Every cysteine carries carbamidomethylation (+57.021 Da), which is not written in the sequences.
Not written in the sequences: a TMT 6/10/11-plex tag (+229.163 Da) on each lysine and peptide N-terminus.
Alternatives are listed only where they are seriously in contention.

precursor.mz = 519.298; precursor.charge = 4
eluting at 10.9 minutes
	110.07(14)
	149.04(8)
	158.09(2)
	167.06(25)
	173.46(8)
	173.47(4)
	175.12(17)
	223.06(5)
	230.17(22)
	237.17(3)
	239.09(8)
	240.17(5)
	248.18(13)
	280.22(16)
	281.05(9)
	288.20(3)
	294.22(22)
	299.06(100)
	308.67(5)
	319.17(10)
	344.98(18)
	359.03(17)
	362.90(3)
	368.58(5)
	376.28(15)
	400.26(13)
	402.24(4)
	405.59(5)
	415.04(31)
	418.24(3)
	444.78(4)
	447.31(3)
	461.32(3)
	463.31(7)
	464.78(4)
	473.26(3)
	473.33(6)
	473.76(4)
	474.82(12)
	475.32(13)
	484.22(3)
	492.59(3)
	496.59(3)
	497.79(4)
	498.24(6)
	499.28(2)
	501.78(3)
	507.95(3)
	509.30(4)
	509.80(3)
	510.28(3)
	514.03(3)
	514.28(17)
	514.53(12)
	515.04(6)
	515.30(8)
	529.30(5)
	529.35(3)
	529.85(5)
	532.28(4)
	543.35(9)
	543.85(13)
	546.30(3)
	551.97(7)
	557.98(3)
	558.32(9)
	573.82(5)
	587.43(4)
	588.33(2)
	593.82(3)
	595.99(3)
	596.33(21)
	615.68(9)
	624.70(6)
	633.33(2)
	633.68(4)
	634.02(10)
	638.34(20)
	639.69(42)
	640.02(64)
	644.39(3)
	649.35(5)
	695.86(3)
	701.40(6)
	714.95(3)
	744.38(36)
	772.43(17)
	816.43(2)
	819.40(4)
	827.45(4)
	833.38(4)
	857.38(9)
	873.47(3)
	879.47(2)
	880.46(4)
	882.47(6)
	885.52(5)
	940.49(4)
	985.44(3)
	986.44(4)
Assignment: KPDEEEKENLR [99%]
Modified residues: only the fixed ones
Elemental formula: C81[13C]12H155N20[15N]3O29
Calculated monoisotopic mass: 2073.1675 Da
Intensity explained: 24%
Bonds covered: 10 of 10
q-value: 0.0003
Protein: Geranylgeranyl transferase type-2 subunit alpha (CTHT_0004670, G0RXX9)
Identified fragments: 158.09 -> y1-NH3; 175.12 -> y1; 230.17 -> tag ion; 288.20 -> y2; 294.22 -> b1 2+; 400.26 -> b3 2+; 402.24 -> y3; 444.78 -> y5 2+; 464.78 -> b4 2+; 496.59 -> y10 3+; 509.30 -> y6 2+; 515.04 -> precursor-NH3 4+; 515.30 -> b7 3+; 529.30 -> b5 2+; 558.32 -> b8 3+; 573.82 -> y7 2+; 587.43 -> b1; 593.82 -> b6 2+; 596.33 -> b9 3+; 634.02 -> b10 3+; 638.34 -> y8 2+; 695.86 -> y9 2+; 744.38 -> y10 2+

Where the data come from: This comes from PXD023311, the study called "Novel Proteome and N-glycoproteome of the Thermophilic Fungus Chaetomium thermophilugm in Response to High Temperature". Origin (species): Thermochaetoides thermophila. Protease: trypsin. The instrument in this experiment was Q Exactive Plus; ions were fragmented by HCD.